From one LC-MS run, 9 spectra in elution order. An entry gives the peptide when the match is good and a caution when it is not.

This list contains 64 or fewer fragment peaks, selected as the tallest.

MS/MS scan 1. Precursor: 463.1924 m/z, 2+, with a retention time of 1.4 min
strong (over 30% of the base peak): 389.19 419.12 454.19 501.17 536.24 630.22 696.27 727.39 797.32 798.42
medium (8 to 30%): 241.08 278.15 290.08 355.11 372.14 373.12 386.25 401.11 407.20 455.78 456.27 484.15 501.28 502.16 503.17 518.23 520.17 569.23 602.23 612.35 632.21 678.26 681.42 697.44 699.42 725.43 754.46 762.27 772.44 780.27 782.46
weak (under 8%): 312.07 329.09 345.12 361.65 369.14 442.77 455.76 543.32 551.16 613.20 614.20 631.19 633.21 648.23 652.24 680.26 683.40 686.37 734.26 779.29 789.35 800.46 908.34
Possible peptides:
* QTC[Carbamidomethyl]EEMK - 95%
PTMs: carbamidomethylation on C3
Elemental formula: C35H60N10O15S2
Bond coverage: 5 of 6
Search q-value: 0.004
Fragment assignments: 278.15: y(2); 290.08: C[Carbamidomethyl]E internal; 372.14: b(3)-18; 373.12: b(3)-17; 389.19: y(3)-18; 401.11: C[Carbamidomethyl]EE-18 internal; 407.20: y(3); 419.12: C[Carbamidomethyl]EE internal; 454.19: parent-18(2+); 501.17: b(4)-18; 502.16: b(4)-17; 518.23: y(4)-18; 520.17: TC[Carbamidomethyl]EE internal; 536.24: y(4); 630.22: b(5)-18; 648.23: b(5); 678.26: y(5)-18; 696.27: y(5); 797.32: y(6)

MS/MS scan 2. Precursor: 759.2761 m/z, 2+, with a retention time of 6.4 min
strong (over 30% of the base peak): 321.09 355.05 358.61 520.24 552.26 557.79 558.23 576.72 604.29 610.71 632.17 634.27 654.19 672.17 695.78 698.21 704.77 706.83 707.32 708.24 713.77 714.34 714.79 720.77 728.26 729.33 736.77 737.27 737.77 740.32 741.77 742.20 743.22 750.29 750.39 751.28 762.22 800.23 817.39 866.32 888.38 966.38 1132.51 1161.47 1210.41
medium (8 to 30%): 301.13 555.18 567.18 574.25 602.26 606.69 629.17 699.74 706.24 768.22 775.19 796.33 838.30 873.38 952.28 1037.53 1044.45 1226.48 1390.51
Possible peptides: unknown

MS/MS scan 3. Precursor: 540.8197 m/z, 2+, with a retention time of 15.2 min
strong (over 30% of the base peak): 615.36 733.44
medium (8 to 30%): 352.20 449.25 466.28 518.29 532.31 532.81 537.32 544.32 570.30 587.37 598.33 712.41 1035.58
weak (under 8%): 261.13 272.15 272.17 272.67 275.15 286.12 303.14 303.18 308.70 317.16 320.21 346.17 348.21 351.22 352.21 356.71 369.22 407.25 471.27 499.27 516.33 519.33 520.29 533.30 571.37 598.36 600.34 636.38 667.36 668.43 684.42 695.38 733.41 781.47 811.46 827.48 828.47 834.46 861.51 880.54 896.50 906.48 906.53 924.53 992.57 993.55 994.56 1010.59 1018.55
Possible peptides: no reliable match

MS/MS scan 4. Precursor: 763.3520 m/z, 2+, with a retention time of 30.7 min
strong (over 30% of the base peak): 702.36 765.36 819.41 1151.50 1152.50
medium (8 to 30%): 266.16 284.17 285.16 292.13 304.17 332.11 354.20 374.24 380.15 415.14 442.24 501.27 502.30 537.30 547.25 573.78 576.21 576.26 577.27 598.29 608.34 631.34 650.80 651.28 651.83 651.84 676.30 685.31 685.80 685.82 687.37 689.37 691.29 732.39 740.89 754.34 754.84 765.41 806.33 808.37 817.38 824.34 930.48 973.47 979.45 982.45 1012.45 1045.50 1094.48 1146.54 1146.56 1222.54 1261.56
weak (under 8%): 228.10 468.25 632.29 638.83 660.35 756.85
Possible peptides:
* YTDTDLDPYSAHK - 90%
PTMs: none
Elemental formula: C67H96N16O25
Bond coverage: 8 of 12
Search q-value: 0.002
Fragment assignments: 266.16: y(2)-18; 284.17: y(2); 332.11: DTD internal; 380.15: b(3); 442.24: y(4); 573.78: y(10)(2+); 691.29: b(6)-18; 702.36: y(6); 754.34: parent-18(2+); 754.84: parent-17(2+); 806.33: b(7)-18; 817.38: y(7); 824.34: b(7); 930.48: y(8); 1045.50: y(9); 1146.54: y(10); 1261.56: y(11)

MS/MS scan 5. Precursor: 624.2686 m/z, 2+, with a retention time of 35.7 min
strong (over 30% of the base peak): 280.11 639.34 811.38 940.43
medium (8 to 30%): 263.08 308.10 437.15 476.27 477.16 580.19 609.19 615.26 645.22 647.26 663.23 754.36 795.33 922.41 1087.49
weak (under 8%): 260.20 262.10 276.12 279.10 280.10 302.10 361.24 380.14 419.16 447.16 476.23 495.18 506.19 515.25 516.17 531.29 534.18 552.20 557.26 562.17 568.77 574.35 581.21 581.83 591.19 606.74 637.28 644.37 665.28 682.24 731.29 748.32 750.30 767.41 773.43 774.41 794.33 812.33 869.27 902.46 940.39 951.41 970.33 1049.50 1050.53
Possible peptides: unassigned

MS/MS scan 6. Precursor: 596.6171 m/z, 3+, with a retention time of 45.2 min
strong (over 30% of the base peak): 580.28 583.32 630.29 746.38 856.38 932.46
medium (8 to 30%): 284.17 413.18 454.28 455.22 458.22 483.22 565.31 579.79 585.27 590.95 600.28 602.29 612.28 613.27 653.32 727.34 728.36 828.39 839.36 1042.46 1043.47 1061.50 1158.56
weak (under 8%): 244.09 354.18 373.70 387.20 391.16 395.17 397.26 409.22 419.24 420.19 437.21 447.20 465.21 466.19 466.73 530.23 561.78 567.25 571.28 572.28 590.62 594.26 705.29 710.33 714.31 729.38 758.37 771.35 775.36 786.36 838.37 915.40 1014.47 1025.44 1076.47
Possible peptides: no reliable match

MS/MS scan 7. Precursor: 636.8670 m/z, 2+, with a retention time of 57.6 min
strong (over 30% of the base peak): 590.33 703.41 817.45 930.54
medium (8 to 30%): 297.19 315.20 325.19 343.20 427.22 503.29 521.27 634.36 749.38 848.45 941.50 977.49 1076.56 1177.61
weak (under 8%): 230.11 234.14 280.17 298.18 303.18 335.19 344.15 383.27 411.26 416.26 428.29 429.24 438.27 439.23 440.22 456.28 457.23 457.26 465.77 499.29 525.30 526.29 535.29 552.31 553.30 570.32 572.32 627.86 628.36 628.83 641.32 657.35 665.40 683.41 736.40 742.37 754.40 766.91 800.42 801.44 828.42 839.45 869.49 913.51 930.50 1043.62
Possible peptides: not identified

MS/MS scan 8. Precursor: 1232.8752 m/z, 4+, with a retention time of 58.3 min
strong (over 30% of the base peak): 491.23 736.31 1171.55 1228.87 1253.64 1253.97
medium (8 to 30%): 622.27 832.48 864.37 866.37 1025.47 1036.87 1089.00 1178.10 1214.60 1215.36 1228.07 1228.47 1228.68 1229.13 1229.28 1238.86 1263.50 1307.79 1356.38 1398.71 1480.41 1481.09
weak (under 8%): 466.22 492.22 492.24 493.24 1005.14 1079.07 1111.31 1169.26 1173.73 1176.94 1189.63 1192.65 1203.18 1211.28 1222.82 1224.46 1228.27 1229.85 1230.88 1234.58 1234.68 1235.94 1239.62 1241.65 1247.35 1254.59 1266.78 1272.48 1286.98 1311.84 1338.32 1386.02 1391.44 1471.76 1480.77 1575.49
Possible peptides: none found

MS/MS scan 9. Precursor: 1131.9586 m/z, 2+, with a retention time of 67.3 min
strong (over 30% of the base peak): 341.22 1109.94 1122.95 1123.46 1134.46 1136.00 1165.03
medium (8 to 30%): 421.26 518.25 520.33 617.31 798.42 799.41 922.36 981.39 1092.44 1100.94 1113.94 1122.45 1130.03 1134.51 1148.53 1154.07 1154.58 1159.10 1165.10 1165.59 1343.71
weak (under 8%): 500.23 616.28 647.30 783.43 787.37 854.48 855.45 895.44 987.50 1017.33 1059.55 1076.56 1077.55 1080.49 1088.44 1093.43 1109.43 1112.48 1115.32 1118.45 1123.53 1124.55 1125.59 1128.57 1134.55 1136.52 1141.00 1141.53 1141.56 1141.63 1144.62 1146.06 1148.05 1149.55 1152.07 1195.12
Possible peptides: none found

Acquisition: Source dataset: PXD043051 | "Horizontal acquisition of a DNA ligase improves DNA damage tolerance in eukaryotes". The biological source of the sample is Adineta vaga. The sample was digested using trypsin. What were the spectra measured on? timsTOF Pro.